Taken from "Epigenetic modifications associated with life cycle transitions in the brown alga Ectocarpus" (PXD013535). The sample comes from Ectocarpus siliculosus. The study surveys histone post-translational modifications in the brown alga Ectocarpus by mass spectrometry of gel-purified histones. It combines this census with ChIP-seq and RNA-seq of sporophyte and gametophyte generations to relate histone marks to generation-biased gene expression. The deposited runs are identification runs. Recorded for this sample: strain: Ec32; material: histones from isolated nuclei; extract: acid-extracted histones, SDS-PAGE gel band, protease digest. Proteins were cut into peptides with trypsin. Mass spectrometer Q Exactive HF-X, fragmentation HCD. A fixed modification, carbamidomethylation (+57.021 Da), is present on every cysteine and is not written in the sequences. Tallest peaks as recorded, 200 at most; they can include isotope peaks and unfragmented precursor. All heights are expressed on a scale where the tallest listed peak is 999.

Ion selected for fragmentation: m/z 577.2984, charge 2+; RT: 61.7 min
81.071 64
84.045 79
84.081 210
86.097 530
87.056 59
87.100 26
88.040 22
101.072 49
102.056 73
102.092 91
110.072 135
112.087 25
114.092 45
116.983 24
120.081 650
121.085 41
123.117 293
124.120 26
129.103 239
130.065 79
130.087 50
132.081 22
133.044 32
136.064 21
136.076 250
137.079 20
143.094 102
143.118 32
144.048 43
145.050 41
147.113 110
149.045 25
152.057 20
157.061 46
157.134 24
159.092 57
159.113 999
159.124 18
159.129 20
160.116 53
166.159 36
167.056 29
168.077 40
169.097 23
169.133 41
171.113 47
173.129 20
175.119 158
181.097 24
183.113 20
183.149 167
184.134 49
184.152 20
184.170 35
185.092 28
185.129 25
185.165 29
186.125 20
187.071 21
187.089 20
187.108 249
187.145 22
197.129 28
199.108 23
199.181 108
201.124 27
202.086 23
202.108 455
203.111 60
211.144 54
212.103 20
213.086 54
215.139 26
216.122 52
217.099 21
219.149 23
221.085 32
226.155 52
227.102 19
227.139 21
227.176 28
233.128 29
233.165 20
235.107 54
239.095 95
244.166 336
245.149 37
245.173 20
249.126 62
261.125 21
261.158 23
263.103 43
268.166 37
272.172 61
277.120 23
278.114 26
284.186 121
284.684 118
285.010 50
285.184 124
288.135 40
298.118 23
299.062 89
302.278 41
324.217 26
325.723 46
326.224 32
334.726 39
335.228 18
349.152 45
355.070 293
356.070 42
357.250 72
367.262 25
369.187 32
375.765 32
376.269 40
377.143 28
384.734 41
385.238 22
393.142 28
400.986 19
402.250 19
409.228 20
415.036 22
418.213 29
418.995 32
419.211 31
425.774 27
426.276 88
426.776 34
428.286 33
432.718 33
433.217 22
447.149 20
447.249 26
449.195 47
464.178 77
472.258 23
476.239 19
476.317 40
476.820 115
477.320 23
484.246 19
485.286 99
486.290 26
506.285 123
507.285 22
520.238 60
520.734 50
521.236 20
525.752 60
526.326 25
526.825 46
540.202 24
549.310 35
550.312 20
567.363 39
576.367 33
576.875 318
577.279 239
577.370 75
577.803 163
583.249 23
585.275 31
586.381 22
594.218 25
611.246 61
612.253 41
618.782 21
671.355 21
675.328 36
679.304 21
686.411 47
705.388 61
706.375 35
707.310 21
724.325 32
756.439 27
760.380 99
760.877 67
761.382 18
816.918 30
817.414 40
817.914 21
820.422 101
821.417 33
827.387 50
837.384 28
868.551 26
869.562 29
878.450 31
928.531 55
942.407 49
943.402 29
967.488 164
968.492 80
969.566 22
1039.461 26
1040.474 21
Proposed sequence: SVFDNYALPK
Confidence in the match: 0.95
Modifications: none
Species: Ectocarpus siliculosus
Termini: one end was not made by the enzyme
Residues whose order the peaks leave open: S1-V2, N5-Y6
Explained peaks: 159.11 a2, 120.08 F immonium, 86.10 L/I immonium, 244.17 y2, 136.08 Y immonium, 187.11 b2, 129.10 y1-H2O, 84.08 K-NH3 immonium, 967.49 y8, 147.11 y1, 820.42 y7, 968.49 y8 13C, 464.18 int(DNYA), 357.25 y3, 705.39 y6, 87.06 N immonium, 160.12 a2 13C, 226.16 y2-H2O, 130.09 y1-NH3, 349.15 int(NYA), 121.09 F immonium 13C, 428.29 y4, 377.14 int(FDN), 393.14 int(DNY), 87.10 L/I immonium 13C, 169.10 b2-H2O, 88.04 D immonium, 227.14 y2-NH3, 137.08 Y immonium 13C, 484.25 y8²⁺